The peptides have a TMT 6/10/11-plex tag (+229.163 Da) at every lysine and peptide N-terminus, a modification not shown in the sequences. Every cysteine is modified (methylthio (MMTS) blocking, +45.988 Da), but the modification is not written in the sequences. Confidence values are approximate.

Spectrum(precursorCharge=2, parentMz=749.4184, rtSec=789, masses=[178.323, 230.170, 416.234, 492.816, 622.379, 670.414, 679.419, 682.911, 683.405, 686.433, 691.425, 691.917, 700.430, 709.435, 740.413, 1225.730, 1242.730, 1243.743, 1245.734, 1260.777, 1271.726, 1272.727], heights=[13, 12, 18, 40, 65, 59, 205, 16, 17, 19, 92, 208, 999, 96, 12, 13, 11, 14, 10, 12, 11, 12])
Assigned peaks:
416.234  b2
492.816  y6-H3PO4^2+
1225.730  b7-H3PO4
700.430  p-H3PO4^2+
740.413  p-H2O^2+
230.170  cleaved tag
Peptide matches:
- ADRKS(+79.97)VQR	strong
Chemical formula: C54[13C]8H111N18[15N]2O20P; Monoisotopic mass: 1496.8230 Da; Bonds covered: 1 of 7; From protein: Sarcoplasmic/endoplasmic reticulum calcium ATPase 1 (Atp2a1, Q8R429); Neutral mass: 1496.822 Da; Order not fixed by the main ion series: A1-D2, R3-R8

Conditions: Source organism: Mus musculus. Conditions of this sample: strain: C57BL/6J; material: quadriceps muscle; extract: TiO2 phosphopeptide enrichment (acetyl-lysine flow-through); sex: female; mixed groups: young, aged, aged + Corylin, pooled reference. Enzymatic digestion was performed using trypsin. What were the spectra measured on? Orbitrap Fusion Lumos.